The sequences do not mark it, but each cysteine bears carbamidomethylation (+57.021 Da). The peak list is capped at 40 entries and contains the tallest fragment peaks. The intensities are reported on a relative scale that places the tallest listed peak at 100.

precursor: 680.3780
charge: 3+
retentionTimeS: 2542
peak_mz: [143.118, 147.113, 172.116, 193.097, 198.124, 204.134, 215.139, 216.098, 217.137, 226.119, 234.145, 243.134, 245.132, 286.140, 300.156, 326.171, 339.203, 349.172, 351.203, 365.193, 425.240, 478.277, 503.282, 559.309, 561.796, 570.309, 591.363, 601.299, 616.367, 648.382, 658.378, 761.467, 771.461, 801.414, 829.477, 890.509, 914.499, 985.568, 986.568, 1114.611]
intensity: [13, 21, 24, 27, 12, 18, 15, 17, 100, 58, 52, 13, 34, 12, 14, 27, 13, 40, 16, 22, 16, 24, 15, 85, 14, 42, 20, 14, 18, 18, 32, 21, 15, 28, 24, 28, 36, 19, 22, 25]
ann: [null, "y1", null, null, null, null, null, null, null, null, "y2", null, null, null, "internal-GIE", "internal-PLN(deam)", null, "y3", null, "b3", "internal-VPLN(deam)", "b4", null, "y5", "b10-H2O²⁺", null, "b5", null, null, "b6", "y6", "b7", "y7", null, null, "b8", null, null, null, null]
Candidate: LNHLIGIEYSQIVPLN(deam)SK - high, 99%
PTMs: deamidation on N16 | Molecular formula: C93H151N23O28 | Calculated monoisotopic mass: 2038.1099 Da | Mass error: +1.1 ppm | Backbone bonds with an ion: 12 of 17 | Protein match: Bisucaberin biosynthesis protein C (bibC, B6EP94) | Location: 162-179 | Order not fixed by the main ion series: L1-H3, Y9-Q11, P14-L15

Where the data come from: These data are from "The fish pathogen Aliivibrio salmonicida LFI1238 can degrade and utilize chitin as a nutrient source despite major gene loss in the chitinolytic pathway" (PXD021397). The sample is from Aliivibrio salmonicida LFI1238. Recorded for this sample: strain: LFI1238; medium: minimal medium with 1% beta-chitin as sole carbon source; time: mid-exponential phase. Peptides were produced with trypsin as the protease. How were the spectra acquired? On Q Exactive, using HCD.